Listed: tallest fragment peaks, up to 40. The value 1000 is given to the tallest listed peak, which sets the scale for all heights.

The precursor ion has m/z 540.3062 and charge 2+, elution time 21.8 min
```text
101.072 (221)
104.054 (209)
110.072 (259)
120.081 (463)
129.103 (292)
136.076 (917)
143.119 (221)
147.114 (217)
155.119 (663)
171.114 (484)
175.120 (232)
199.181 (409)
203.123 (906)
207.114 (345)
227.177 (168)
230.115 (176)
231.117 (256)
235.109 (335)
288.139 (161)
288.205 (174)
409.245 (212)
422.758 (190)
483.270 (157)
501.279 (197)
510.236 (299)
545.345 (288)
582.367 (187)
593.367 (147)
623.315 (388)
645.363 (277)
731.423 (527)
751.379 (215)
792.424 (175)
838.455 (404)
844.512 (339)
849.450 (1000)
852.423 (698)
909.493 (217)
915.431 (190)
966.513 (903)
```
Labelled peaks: y1 +K (147.11); y3 +VY (409.25); y5 +AI (593.37); y8 +GGM (838.46); y9 +A (909.49); y10 +G (966.51); b2 +IG (171.11); y1-H2O (129.10); a2 (143.12); imm M (104.05); imm Y (136.08)
Peptide candidates:
- IGAGGMAIVYK: confident
Formula: C49H82N12O13S | Theoretical neutral mass: 1078.5845 Da | Precursor mass error: +12.3 ppm | Backbone bonds with an ion: 6 of 10 | Organism: Acididesulfobacillus acetoxydans

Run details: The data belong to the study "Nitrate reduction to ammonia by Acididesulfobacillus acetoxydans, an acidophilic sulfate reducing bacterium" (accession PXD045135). The analysed material came from Acididesulfobacillus acetoxydans. Sample details: strain: DSM 29876; material: cells; medium: anoxic basal medium with glycerol and yeast extract; time: mid-exponential phase; treatment: nitrate as electron acceptor (20 mM nitrate). The digestion used trypsin. Peptides were fragmented with HCD and the spectra were recorded on Orbitrap Exploris 480.